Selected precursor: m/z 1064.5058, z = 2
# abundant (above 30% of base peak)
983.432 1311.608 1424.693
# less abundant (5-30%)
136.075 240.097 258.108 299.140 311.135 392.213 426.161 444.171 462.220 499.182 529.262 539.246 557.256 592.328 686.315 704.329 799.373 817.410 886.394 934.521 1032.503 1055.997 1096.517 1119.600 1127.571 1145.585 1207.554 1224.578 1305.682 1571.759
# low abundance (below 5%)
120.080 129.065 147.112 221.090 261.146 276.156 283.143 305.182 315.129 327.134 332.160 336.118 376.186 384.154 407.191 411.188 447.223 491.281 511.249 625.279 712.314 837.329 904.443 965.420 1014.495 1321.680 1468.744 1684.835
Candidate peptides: {"EQADLFLSQLPSSSYGEEK": "confident, 99%"}
Chemical formula: C93H142N22O35
Calculated monoisotopic mass: 2127.0008 Da
Mass error: -1.8 ppm
Explained intensity: 77%
Assignments:
immonium F: 120.080
immonium Y: 136.075
y1: 147.112
int(YG): 221.090
b2-H2O: 240.097
b2: 258.108
y2: 276.156
b3-H2O: 311.135
int(QAD): 315.129
int(DLF): 376.186
b4-H2O: 426.161
b4: 444.171
int(ADLF): 447.223
y4: 462.220
a5: 529.262
b5-H2O: 539.246
b5: 557.256
y5: 625.279
b6-H2O: 686.315
b6: 704.329
y6: 712.314
b7: 817.410
b8: 904.443
y9-H2O: 965.420
y9: 983.432
b9-H2O: 1014.495
b9: 1032.503
parent-NH3²⁺: 1055.997
y10: 1096.517
b10-H2O: 1127.571
b10: 1145.585
y11-NH3: 1207.554
y11: 1224.578
y12: 1311.608
y13: 1424.693
y14: 1571.759
y15: 1684.835

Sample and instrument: Peptides were produced with trypsin as the protease. The spectra were recorded on LTQ Orbitrap Elite.